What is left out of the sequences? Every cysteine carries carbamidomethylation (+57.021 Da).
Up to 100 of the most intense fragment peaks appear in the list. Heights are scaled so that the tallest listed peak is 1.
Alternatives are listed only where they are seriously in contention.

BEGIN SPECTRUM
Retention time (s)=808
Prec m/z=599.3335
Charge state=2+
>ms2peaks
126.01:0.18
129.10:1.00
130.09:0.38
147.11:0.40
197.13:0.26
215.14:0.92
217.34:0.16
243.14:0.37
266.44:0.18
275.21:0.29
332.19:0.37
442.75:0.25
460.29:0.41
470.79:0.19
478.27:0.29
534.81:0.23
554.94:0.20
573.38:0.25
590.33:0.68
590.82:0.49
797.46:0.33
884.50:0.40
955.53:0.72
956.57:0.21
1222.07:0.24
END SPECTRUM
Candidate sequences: {"ELASSHLKGGAK": "very strong"}
Formula: C51H88N16O17
Calculated monoisotopic mass: 1196.6513 Da
Backbone bonds with an ion: 8 of 11
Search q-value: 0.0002
Observed mass: 1196.652 Da
Annotation: 147.11 = y1 +K | 332.19 = y4 +GGA | 460.29 = y5 +K | 573.38 = y6 +L | 797.46 = y8 +SH | 884.50 = y9 +S | 442.75 = y9^2 | 955.53 = y10 +A | 478.27 = y10^2 | 534.81 = y11^2 +L | 243.14 = b2 +EL | 129.10 = y1-H2O | 130.09 = y1-NH3 | 215.14 = a2 | 590.33 = parent-H2O^2 | 590.82 = parent-NH3^2

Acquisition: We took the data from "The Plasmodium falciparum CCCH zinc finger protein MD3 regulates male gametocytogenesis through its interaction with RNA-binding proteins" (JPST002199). The sample: organism: Plasmodium falciparum. Proteolysis was carried out with trypsin. Fragmentation = HCD.